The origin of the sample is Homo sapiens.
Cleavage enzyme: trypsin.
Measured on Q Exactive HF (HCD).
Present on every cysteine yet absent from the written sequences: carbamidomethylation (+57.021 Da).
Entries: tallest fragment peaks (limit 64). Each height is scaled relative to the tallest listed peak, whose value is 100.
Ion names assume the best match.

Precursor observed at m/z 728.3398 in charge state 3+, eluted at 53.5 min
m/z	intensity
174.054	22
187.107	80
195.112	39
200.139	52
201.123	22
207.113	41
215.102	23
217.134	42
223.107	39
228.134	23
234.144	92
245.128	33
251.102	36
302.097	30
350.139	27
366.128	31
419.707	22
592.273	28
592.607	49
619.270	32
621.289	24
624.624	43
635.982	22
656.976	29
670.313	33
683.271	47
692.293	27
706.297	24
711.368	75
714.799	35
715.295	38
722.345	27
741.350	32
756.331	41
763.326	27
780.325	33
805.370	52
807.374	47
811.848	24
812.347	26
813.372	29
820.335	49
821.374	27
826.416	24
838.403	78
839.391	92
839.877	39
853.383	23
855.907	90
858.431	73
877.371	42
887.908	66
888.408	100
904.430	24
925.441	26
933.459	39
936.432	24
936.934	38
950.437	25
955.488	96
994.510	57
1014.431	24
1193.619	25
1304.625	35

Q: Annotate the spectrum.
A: 234.14 = y2 +SK; 711.37 = y6; 858.43 = y7 +F; 955.49 = y8 +P; 1304.63 = y11 +PDH; 887.91 = y15²⁺; 936.43 = y16²⁺ +P; 624.62 = y16³⁺; 656.98 = y17³⁺ +P; 215.10 = b2 +DV; 855.91 = y15-CH4SO²⁺; 904.43 = y16-CH4SO²⁺; 187.11 = a2; 722.35 = precursor-H2O³⁺; 683.27 = int. PPM(ox)EPD; 888.41 = y15²⁺ iso1; 936.93 = y16²⁺ iso1

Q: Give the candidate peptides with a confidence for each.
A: DVPPPPM(ox)EPDHPFYSNISK (strong)